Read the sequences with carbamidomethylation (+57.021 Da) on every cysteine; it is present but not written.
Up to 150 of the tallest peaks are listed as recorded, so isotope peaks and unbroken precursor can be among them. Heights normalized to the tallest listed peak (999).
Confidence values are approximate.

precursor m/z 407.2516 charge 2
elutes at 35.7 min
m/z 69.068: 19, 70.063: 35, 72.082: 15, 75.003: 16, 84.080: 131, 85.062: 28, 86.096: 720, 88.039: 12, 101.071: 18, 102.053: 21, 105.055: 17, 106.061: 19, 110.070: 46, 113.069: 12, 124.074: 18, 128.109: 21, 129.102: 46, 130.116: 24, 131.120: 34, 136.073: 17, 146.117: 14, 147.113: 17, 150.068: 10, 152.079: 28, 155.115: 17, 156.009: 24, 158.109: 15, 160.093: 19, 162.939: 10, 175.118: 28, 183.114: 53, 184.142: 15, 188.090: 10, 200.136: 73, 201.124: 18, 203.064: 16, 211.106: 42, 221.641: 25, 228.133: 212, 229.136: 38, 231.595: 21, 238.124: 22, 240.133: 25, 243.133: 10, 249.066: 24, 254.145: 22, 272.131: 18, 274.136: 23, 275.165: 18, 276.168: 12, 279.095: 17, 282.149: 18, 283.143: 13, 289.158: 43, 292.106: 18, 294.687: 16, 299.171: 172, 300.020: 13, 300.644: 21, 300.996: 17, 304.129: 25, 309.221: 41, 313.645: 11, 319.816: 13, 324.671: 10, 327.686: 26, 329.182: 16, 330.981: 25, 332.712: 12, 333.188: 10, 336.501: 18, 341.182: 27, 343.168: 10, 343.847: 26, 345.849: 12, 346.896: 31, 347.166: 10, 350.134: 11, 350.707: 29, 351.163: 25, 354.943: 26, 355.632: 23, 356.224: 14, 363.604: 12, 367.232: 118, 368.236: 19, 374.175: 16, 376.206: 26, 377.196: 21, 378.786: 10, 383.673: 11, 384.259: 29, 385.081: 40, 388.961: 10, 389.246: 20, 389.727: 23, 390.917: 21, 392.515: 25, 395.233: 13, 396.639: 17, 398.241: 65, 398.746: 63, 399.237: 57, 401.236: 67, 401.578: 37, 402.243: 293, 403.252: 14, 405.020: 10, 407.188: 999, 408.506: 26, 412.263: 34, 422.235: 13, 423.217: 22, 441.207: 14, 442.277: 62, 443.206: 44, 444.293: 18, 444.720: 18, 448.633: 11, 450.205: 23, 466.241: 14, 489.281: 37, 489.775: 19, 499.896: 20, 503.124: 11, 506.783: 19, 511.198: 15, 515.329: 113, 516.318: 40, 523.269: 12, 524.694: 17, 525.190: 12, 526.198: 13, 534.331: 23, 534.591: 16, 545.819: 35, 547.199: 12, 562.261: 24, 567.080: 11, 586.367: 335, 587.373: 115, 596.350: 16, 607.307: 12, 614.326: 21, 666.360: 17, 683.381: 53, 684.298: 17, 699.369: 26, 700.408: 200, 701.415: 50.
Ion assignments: 175.118: y1, 289.158: y2, 402.243: y3, 515.329: y4, 586.367: y5, 700.408: y6, 350.707: y6^2, 228.133: b2, 299.171: b3, 272.131: y2-NH3, 683.381: y6-NH3, 211.106: b2-NH3, 282.149: b3-NH3, 395.233: b4-NH3, 200.136: a2, 398.241: p-H2O^2, 86.096: immonium L/I, 229.136: b2 iso1, 398.746: p-H2O^2 iso1, 587.373: y5 iso1, 701.415: y6 iso1
Candidate peptides:
#1 INALLNR | confident, 99%
Modifications: none; Formula: C35H64N12O10; Mass error: +2.2 ppm; Intensity explained: 41%; Bonds covered: 6 of 6; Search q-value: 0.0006; Protein: Phage-shock protein (pspA, I3R7X6); Measured neutral mass: 812.489 Da

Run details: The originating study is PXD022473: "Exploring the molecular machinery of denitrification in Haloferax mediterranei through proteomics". Source species: Haloferax mediterranei ATCC 33500. Recorded for this sample: strain: R-4 (ATCC 33500); material: membrane fraction (detergent micelles); genotype: wild type; treatment: anaerobic with 50 mM nitrate (denitrifying); time: 6 days anaerobic incubation; medium: 20% salt water with 0.5% yeast extract; extract: Triton X-100 solubilised membrane proteins; method: reversed-phase peptide LC, positive ESI QTOF, Auto MS/MS. Peptides were generated by digestion with trypsin. Fragmented by CID.